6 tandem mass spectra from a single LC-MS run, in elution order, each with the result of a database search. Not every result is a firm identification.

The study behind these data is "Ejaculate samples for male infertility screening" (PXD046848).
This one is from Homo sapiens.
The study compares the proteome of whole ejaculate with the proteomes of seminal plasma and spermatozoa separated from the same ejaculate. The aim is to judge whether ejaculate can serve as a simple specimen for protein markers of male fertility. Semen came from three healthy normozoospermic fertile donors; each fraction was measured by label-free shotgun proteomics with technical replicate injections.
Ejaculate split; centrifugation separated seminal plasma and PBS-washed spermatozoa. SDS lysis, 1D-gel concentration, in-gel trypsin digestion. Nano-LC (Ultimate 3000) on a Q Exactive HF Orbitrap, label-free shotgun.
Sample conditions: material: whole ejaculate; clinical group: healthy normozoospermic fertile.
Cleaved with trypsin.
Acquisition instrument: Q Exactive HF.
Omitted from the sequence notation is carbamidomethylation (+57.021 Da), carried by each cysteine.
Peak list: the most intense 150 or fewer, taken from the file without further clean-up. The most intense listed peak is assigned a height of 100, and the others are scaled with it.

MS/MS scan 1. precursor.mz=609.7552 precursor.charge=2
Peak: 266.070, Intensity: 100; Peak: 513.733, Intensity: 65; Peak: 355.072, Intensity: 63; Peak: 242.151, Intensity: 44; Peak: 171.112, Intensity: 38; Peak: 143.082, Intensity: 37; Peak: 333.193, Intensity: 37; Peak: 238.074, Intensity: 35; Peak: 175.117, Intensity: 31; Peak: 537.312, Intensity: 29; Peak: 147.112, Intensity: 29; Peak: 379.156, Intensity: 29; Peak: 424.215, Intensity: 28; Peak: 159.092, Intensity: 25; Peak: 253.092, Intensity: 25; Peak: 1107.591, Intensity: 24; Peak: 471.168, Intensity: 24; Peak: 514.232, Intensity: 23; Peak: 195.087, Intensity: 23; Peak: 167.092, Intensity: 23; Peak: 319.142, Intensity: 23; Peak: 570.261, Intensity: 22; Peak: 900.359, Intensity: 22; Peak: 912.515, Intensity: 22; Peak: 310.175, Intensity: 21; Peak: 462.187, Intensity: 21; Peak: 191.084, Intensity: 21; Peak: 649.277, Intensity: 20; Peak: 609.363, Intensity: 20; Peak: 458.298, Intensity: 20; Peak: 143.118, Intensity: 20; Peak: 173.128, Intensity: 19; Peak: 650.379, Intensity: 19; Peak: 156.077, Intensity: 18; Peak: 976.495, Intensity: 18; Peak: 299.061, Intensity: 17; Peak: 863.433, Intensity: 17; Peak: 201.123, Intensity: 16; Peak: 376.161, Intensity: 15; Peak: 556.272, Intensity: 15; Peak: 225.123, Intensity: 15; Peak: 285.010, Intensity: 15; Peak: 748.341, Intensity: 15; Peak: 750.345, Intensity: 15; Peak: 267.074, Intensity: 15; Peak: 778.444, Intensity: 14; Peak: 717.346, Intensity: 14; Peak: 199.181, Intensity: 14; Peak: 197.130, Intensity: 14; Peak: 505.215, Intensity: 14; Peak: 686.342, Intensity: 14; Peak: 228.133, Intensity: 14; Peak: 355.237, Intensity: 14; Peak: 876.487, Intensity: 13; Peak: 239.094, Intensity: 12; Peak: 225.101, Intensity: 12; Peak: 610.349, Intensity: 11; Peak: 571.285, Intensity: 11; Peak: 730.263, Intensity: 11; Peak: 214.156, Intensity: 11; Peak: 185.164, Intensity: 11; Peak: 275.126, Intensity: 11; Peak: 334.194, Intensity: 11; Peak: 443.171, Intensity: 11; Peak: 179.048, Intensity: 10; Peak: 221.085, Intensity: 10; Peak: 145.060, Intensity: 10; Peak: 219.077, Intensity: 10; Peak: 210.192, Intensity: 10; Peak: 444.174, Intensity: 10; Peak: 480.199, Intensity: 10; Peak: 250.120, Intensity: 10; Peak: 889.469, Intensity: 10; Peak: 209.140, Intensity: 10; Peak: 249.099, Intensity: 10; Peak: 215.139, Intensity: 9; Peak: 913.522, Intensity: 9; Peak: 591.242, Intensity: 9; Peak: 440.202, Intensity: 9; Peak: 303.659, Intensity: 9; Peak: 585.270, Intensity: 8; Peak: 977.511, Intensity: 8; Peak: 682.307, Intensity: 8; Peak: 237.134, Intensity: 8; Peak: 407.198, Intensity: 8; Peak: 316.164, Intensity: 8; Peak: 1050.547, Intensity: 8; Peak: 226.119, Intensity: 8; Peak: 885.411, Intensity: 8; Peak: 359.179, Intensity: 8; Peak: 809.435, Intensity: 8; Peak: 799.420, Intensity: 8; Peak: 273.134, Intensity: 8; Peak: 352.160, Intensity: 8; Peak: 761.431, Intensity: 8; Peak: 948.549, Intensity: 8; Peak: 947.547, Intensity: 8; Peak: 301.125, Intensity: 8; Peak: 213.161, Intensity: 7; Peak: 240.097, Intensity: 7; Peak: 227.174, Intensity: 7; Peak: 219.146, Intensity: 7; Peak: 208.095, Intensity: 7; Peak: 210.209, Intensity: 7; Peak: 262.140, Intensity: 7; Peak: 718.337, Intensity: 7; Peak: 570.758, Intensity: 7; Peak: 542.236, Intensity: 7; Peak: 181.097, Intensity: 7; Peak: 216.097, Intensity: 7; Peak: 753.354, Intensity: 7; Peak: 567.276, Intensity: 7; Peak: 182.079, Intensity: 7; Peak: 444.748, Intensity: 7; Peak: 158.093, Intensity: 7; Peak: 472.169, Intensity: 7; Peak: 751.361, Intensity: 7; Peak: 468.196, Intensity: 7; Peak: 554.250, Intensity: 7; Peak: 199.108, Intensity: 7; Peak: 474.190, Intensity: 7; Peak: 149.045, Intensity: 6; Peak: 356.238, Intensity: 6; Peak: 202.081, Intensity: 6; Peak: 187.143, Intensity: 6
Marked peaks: 182.079 y1 | 319.142 y2 | 376.161 y3 | 649.277 y5 | 748.341 y6 | 885.411 y7 | 219.077 b2 | 471.168 b4 | 730.263 b6 | 900.359 b8 | 191.084 a2 | 443.171 a4 | 472.169 b4 isotope
Putative IDs:
1. SMDHVCLGHY: highly likely
Modifications: only the fixed ones
Calculated mass: 1217.4958 Da
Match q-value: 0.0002
Specificity: one end was not made by the enzyme

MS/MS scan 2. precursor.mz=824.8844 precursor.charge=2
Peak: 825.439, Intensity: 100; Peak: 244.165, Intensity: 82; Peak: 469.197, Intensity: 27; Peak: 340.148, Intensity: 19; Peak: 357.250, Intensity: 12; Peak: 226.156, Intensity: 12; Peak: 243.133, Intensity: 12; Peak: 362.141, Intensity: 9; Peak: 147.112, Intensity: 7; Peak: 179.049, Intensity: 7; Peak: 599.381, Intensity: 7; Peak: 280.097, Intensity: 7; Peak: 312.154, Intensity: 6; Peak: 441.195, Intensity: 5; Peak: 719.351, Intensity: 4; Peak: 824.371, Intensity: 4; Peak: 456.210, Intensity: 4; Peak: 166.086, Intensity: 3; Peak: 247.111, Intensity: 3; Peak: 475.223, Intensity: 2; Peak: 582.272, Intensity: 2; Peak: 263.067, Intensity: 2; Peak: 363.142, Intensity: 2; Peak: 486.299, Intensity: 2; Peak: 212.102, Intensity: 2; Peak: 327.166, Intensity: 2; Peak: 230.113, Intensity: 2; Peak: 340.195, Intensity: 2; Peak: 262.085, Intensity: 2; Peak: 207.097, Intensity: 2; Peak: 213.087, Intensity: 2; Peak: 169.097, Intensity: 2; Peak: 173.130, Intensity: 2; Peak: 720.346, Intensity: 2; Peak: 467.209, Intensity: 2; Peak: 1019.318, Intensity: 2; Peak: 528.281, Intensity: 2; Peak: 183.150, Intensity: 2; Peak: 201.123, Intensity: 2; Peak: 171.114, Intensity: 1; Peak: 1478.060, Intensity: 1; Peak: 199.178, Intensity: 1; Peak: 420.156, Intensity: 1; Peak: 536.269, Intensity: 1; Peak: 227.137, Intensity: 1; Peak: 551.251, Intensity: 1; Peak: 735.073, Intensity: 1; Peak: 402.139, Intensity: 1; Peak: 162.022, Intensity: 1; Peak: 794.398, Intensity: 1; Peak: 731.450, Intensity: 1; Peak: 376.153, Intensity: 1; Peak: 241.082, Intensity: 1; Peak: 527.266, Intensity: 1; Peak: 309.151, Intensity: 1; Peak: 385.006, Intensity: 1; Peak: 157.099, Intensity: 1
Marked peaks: 179.049 y1 | 280.097 y2 | 551.251 y5 | 247.111 b2 | 362.141 b3 | 475.223 b4 | 262.085 y2-H2O | 420.156 y4-H2O | 363.142 b3 isotope
Putative IDs:
1. VM[Oxidation]DLPTQEPALGTTC: highly likely
Modifications: oxidation on M2
Calculated mass: 1647.7484 Da
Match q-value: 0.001
Specificity: one end was not made by the enzyme

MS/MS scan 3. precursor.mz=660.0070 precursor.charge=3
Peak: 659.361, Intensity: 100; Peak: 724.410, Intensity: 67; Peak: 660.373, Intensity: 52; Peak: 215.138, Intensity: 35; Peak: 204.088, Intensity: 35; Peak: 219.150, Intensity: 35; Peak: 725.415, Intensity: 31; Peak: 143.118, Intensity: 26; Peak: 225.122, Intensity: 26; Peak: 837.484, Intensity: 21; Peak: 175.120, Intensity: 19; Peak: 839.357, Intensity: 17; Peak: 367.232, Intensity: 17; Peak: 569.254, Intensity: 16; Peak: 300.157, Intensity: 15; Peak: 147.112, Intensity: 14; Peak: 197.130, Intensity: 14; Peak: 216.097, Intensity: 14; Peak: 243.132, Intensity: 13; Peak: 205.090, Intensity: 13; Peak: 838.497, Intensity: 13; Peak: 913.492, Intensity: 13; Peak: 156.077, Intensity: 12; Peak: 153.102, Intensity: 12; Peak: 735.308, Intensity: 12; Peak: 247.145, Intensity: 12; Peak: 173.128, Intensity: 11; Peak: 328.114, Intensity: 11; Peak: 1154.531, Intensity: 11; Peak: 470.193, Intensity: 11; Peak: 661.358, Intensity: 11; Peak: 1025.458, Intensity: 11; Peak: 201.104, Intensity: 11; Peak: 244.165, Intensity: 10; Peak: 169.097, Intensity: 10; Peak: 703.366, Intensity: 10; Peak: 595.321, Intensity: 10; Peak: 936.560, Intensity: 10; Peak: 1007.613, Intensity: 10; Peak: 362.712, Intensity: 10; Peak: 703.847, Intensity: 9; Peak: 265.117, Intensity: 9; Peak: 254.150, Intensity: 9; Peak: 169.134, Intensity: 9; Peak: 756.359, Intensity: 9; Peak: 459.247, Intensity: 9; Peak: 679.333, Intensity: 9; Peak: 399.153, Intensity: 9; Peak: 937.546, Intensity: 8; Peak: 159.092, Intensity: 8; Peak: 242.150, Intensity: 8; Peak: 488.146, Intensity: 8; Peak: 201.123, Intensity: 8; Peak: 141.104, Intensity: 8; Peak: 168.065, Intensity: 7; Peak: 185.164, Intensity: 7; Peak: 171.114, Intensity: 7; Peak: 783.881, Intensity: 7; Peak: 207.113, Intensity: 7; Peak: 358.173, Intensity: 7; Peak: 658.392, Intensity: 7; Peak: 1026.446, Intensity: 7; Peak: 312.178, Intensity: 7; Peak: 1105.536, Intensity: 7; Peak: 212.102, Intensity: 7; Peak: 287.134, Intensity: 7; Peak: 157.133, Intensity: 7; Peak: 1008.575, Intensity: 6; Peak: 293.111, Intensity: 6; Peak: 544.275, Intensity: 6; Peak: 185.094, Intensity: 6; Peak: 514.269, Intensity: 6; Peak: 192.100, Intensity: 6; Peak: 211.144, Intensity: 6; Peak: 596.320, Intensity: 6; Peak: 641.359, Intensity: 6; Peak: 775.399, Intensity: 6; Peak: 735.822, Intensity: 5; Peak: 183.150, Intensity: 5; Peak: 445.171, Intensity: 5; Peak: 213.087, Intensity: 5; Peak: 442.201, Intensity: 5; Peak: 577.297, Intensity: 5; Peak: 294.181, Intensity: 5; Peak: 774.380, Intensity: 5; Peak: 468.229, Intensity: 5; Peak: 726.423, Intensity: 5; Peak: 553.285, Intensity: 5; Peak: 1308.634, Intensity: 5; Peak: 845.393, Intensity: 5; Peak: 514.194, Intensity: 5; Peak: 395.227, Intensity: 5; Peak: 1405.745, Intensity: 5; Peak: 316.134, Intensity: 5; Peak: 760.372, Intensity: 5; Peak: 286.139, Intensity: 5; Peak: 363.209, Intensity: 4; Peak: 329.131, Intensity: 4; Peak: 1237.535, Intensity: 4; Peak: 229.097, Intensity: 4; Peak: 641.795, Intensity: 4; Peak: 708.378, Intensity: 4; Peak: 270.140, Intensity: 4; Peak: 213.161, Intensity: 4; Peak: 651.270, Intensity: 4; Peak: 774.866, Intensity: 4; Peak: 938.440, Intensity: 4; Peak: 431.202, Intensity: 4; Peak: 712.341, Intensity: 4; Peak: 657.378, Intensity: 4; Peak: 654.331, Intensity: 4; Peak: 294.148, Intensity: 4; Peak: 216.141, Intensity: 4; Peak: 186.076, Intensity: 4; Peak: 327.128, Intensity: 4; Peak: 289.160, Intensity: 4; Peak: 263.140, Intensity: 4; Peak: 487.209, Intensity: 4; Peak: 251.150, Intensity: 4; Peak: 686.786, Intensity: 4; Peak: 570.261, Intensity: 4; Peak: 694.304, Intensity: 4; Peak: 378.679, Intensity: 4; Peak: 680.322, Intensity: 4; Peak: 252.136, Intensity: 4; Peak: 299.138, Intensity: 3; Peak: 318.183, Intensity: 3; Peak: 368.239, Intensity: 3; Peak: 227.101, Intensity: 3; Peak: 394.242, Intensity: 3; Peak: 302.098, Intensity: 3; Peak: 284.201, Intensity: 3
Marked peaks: 175.120 y1 | 289.160 y2 | 514.269 y4 | 724.410 y6 | 362.712 y6^2+ | 837.484 y7 | 936.560 y8 | 1007.613 y9 | 1405.745 y13 | 703.366 y13^2+ | 243.132 b2 | 300.157 b3 | 774.380 y14-H2O^2+ | 774.866 y14-NH3^2+ | 225.122 b2-H2O | 395.227 b4-H2O | 215.138 a2 | 654.331 parent-NH3^3+ | 242.150 int(AAV) | 302.098 int(DDA) | 328.114 int(PDD) | 399.153 int(PDDA) | 488.146 int(CPDD) | 569.254 int(PDDAAV) | 216.141 a2 isotope | 570.261 int(PDDAAV) isotope | 725.415 y6 isotope | 726.423 y6 2nd isotope
Putative IDs:
1. ELGICPDDAAVIPIKN[Ammonia-loss]NR: less likely
2. ELGICPDDAAVIPIKNN[Ammonia-loss]R: less likely

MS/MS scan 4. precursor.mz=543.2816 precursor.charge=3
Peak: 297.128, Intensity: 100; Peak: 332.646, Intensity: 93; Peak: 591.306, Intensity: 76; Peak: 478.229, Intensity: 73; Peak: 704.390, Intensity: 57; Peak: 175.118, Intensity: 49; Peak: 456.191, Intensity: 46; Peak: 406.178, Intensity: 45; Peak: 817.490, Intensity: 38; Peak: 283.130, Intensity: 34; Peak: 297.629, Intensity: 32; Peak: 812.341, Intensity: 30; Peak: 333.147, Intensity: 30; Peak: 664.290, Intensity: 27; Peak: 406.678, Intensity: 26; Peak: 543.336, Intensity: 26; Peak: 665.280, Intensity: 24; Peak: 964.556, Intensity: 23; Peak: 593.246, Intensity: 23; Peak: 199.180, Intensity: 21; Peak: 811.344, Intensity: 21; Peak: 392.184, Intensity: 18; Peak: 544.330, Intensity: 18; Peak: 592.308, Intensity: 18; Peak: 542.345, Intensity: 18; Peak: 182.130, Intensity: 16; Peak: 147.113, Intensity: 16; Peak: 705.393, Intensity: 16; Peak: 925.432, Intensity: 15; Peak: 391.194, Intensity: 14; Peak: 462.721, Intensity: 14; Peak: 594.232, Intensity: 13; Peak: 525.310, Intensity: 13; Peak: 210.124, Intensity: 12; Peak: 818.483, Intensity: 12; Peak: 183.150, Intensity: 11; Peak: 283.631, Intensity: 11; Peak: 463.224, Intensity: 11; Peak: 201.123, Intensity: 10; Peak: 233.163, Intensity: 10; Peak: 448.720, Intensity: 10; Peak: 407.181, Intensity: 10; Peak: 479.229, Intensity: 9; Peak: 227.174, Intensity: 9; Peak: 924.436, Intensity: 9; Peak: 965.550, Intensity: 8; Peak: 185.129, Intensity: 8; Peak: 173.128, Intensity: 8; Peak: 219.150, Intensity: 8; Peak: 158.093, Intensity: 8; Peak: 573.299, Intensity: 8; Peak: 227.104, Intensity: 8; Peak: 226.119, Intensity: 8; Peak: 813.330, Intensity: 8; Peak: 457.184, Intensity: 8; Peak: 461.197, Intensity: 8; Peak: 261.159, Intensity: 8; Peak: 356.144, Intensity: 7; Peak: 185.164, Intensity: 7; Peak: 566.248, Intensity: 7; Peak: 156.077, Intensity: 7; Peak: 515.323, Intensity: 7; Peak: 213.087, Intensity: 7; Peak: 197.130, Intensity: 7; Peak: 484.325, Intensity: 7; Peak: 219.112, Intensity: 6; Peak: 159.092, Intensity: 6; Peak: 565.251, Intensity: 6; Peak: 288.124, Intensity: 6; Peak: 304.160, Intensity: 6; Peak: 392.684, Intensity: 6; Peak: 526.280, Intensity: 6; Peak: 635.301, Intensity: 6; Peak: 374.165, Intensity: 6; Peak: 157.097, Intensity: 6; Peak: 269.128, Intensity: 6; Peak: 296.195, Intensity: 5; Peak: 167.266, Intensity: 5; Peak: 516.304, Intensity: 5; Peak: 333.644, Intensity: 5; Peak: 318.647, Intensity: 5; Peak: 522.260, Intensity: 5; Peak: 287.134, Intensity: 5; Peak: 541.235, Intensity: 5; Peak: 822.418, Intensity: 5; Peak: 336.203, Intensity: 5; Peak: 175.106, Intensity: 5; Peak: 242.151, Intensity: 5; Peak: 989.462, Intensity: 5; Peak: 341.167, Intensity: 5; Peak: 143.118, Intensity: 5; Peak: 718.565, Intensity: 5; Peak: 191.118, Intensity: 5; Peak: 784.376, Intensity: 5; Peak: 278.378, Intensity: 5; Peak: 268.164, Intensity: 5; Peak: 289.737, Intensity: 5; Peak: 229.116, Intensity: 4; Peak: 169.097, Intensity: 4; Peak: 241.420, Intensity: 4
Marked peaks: 175.118 y1 | 304.160 y2 | 391.194 y3 | 478.229 y4 | 591.306 y5 | 704.390 y6 | 817.490 y7 | 964.556 y8 | 456.191 b4 | 593.246 b5 | 297.128 b5^2+ | 664.290 b6 | 332.646 b6^2+ | 811.344 b7 | 406.178 b7^2+ | 924.436 b8 | 462.721 b8^2+ | 158.093 y1-NH3 | 287.134 y2-NH3 | 374.165 y3-NH3 | 461.197 y4-NH3 | 573.299 y5-H2O | 210.124 b2-H2O | 341.167 b3-H2O | 288.124 b5-H2O^2+ | 565.251 a5 | 173.128 int(LS-CO) | 191.118 int(AF-CO) | 199.180 int(LL-CO) | 201.123 int(LS) | 219.112 int(AF) | 227.174 int(LL) | 233.163 int(FL-CO) | 261.159 int(FL) | 297.629 b5^2+ isotope | 333.147 b6^2+ isotope | 406.678 b7^2+ isotope | 407.181 b7^2+ 2nd isotope | 463.224 b8^2+ isotope | 479.229 y4 isotope | 592.308 y5 isotope | 705.393 y6 isotope
Putative IDs:
1. QVMD[Dehydrated]HAFLLLSSER: more likely than not

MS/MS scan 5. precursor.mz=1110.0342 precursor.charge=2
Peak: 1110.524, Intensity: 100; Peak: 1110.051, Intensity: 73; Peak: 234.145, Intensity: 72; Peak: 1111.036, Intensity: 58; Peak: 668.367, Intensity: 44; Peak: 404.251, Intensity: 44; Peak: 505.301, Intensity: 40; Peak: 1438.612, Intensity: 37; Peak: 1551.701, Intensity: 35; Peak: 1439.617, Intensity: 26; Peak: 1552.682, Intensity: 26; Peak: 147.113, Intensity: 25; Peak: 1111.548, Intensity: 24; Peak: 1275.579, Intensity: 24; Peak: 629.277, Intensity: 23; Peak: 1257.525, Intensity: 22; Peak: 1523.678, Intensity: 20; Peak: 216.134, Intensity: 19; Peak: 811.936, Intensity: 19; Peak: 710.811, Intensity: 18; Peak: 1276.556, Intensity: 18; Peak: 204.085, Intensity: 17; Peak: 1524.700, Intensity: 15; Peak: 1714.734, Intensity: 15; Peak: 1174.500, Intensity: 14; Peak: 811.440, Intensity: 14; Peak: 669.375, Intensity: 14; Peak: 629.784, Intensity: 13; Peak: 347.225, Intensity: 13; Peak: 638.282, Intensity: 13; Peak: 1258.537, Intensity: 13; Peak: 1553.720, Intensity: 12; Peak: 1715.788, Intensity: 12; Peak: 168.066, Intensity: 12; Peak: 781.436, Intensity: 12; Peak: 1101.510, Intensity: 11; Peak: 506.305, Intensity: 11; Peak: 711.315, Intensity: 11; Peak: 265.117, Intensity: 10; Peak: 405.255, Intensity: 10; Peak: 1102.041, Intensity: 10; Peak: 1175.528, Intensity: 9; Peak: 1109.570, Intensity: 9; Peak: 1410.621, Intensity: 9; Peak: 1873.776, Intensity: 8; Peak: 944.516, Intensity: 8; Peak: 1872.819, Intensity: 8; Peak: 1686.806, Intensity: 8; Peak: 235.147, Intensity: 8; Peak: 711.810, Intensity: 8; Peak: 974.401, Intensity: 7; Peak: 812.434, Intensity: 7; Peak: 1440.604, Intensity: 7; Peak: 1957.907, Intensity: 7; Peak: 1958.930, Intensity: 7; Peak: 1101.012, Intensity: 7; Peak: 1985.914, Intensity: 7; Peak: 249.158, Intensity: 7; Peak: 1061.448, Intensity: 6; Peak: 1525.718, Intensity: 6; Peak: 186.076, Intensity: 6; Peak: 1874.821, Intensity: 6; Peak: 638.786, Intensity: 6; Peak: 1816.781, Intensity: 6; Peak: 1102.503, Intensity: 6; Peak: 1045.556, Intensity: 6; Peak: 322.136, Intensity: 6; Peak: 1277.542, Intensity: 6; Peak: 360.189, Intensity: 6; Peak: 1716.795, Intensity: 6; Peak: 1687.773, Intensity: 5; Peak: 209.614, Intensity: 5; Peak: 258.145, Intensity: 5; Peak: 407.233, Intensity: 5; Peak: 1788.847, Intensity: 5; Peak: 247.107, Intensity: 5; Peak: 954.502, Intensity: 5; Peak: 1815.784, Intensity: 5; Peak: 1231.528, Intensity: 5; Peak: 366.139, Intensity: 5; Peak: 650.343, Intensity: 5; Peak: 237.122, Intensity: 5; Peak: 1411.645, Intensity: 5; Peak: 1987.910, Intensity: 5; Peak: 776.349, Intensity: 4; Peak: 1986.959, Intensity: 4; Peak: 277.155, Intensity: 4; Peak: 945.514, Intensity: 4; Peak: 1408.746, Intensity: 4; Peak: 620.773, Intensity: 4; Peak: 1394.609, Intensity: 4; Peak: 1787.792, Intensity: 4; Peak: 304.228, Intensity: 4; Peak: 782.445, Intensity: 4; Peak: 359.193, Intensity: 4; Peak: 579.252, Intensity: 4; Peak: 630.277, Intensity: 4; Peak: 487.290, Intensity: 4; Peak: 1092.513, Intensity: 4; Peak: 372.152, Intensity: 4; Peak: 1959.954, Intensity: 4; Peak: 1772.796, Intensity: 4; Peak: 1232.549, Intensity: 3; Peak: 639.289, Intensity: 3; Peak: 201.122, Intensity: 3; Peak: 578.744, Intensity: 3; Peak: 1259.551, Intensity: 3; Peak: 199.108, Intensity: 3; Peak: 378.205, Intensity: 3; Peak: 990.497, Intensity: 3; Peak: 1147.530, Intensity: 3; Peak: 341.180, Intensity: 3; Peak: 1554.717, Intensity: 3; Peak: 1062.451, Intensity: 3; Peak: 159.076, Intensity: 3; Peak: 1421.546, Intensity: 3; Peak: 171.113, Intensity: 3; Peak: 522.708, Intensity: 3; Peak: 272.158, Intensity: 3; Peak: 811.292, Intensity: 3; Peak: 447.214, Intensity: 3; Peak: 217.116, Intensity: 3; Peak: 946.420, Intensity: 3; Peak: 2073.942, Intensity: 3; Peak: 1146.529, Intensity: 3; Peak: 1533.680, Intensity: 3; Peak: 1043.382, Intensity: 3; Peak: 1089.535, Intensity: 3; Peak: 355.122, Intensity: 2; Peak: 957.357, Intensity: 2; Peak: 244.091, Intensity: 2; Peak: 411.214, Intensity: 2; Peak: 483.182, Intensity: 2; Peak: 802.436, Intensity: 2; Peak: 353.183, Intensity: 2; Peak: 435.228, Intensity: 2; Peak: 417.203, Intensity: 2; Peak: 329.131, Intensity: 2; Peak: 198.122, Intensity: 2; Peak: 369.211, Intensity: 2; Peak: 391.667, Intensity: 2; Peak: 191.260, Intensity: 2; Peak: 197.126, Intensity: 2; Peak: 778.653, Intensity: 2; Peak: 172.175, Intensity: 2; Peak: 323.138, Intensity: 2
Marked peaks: 147.113 y1 | 234.145 y2 | 347.225 y3 | 1101.510 b9 | 1411.645 b11 | 1687.773 b13 | 1872.819 b15 | 1985.914 b16 | 216.134 y2-H2O | 217.116 y2-NH3 | 1394.609 b11-NH3 | 1101.012 parent-H2O^2+ | 235.147 y2 isotope
Putative IDs:
1. LVEGM[Oxidation]DFHRFYFENALSK: about even

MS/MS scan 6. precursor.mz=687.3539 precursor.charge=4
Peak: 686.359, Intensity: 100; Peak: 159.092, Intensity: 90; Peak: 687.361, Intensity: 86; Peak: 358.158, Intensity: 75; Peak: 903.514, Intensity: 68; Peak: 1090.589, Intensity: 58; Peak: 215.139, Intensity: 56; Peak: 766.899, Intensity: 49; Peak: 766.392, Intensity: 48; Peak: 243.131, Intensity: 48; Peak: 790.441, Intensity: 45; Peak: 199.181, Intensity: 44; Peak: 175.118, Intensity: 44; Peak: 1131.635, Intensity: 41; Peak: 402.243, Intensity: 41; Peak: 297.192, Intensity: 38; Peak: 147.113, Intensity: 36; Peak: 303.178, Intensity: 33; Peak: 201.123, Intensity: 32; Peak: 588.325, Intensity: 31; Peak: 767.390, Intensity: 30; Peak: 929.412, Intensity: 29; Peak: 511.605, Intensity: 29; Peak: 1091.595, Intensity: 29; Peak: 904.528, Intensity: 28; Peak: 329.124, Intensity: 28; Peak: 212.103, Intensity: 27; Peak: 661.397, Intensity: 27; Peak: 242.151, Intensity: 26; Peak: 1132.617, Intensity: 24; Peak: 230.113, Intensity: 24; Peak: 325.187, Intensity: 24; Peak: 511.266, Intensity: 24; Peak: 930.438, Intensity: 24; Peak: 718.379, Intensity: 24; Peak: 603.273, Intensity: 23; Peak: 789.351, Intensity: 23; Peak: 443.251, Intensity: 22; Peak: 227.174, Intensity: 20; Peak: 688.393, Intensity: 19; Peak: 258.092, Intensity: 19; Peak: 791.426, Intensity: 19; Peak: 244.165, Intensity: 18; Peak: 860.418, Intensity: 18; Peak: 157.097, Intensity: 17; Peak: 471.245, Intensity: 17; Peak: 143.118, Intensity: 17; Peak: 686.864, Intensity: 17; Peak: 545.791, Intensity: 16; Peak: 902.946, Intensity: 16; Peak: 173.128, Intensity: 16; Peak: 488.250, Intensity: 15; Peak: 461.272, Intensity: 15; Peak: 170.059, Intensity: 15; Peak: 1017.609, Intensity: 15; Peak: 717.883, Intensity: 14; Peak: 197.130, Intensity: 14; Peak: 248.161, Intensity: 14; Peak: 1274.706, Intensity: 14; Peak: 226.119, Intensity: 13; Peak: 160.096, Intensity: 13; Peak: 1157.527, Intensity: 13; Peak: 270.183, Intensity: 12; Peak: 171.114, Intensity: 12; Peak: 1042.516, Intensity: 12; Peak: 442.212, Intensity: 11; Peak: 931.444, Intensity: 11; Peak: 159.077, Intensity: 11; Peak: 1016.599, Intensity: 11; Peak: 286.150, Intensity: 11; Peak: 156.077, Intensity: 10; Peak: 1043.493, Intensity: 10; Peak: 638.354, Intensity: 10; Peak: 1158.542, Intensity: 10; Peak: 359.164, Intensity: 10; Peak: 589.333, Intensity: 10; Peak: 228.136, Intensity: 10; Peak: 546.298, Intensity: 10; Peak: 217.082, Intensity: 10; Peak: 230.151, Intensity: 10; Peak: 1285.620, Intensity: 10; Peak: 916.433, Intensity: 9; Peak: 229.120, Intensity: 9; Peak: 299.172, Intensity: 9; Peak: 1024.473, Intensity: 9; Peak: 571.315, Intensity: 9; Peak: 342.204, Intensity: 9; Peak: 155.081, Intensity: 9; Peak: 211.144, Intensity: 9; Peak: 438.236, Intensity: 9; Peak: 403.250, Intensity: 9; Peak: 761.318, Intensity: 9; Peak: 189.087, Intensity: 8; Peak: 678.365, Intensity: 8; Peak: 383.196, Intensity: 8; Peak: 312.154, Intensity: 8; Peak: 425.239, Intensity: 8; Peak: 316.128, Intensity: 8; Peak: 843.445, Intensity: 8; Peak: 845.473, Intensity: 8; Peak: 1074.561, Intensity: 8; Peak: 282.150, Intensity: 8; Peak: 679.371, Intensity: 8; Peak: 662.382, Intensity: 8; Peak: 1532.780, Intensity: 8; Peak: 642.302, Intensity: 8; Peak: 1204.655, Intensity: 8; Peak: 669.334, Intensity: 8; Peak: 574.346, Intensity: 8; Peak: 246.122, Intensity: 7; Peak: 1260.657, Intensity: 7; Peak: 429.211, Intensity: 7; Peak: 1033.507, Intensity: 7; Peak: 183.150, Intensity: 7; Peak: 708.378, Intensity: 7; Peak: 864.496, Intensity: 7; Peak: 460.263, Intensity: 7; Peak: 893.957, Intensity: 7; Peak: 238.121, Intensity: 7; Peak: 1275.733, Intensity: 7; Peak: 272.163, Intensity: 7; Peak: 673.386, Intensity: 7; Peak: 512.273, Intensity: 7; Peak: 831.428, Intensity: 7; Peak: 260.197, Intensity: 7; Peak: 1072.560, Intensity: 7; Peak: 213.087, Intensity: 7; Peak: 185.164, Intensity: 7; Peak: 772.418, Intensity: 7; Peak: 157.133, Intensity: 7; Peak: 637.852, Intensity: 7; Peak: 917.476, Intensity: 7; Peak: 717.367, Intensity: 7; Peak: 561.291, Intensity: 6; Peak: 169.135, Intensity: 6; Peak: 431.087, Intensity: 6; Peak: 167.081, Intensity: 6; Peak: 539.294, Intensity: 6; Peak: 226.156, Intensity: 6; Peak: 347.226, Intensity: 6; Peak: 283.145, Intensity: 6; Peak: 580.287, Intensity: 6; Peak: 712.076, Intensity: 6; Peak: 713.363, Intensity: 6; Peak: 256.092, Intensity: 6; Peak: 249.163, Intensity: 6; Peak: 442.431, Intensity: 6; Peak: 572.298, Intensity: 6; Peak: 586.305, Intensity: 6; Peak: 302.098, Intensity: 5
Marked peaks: 147.113 y1 | 248.161 y2 | 708.378 y6 | 864.496 y7 | 1090.589 y9 | 545.791 y9^2+ | 1274.706 y11 | 637.852 y11^2+ | 717.883 y12^2+ | 766.392 y13^2+ | 511.266 y13^3+ | 902.946 y16^2+ | 157.097 b2 | 270.183 b3 | 230.151 y2-H2O | 1072.560 y9-H2O | 893.957 y16-H2O^2+ | 438.236 b5-NH3 | 159.092 immonium W | 160.096 immonium W isotope | 249.163 y2 isotope | 511.605 y13^3+ isotope | 546.298 y9^2+ isotope | 638.354 y11^2+ isotope | 718.379 y12^2+ isotope | 766.899 y13^2+ isotope | 1091.595 y9 isotope
Putative IDs:
1. GVLQGITSWGSEPCALPERPSLYTK: highly likely
Modifications: only the fixed ones
Calculated mass: 2745.3796 Da
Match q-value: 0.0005
Specificity: one end was not made by the enzyme